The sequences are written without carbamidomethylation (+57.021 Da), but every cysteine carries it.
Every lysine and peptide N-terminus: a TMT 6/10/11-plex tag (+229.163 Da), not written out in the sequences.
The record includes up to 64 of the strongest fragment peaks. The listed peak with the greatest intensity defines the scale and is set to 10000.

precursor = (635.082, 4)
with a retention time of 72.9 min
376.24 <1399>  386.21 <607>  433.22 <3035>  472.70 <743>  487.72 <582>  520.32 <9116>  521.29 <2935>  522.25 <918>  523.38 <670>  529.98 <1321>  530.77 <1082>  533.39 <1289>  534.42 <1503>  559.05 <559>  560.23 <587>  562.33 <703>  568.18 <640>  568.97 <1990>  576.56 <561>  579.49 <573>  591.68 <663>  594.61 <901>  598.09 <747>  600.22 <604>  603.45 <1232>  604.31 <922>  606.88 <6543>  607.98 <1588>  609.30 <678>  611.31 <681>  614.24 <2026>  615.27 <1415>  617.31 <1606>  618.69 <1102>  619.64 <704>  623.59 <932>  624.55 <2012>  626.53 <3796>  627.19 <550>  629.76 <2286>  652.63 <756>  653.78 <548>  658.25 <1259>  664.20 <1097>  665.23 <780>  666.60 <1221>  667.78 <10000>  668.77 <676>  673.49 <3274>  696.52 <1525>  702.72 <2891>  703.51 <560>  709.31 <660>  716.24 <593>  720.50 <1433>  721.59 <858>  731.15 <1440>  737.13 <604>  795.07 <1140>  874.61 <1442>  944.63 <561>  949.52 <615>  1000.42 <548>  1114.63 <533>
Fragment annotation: 376.24 is y(1) +K | 433.22 is y(2) +G | 520.32 is y(3) +S | 720.50 is y(5) +SI | 949.52 is y(7) +ND | 737.13 is y(11)²⁺ | 533.39 is b(5)²⁺ | 666.60 is b(7)²⁺ +EH | 731.15 is b(8)²⁺ +E | 795.07 is b(9)²⁺ +Q | 606.88 is b(11)³⁺ +ND | 673.49 is b(13)³⁺ +SI | 521.29 is y(3) iso1 | 721.59 is y(5) iso1
Sequence: FSDKEEHEQNDSISGK
Estimated probability: 99%
Runners-up: none close
Modified residues: only the fixed ones | Elemental formula: C100[13C]12H176N25[15N]3O38 | Bond coverage: 8 of 15 | Taxon: Homo sapiens | Order not fixed by the main ion series: F1-E5, E6-H7, N10-D11, S12-I13

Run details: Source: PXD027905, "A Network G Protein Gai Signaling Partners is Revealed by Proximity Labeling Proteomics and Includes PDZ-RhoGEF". Source organism: Homo sapiens. The protease used was trypsin. Mass spectrometer Orbitrap Fusion, fragmentation CID. Low-resolution MS/MS; allow 0.5 m/z on fragment masses.